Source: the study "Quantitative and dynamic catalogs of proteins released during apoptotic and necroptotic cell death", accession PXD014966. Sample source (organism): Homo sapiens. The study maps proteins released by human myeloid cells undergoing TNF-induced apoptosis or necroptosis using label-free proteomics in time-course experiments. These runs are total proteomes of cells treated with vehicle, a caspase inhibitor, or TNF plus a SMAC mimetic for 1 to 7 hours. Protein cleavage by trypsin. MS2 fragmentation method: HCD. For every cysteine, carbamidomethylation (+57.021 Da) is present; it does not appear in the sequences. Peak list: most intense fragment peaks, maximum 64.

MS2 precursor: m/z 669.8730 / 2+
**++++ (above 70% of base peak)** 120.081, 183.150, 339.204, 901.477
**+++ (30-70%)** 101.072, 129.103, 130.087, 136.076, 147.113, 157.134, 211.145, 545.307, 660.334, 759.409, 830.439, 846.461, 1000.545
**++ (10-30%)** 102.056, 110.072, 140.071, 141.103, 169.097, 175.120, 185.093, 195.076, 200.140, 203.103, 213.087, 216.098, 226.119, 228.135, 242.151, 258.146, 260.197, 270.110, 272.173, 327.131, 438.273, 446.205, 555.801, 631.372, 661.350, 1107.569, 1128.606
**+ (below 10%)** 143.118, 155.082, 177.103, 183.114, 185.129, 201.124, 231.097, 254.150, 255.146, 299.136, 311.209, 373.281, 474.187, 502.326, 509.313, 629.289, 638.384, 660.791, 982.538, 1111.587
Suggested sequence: PLQVAAVDSSVPR - very high, 99%
Modifications: none; Chemical formula: C58H99N17O19; Bonds covered: 9 of 12; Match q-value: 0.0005; Source protein: Myeloid differentiation primary response protein MyD88 (MYD88, Q99836); Residues the ladder does not order: P1-L2, S9-V11
Interpreted peaks: Q immonium at 101.07 | y1 at 175.12 | a2 at 183.15 | QV-CO internal at 200.14 | b2 at 211.15 | QV internal at 228.14 | LQ internal at 242.15 | y2-NH3 at 255.15 | y2 at 272.17 | a3 at 311.21 | b3 at 339.20 | b4 at 438.27 | b5 at 509.31 | y5 at 545.31 | y11-H2O^2+ at 555.80 | y6 at 660.33 | y7 at 759.41 | y8 at 830.44 | y9 at 901.48 | y10-H2O at 982.54 | y10 at 1000.55 | y11-NH3 at 1111.59 | y11 at 1128.61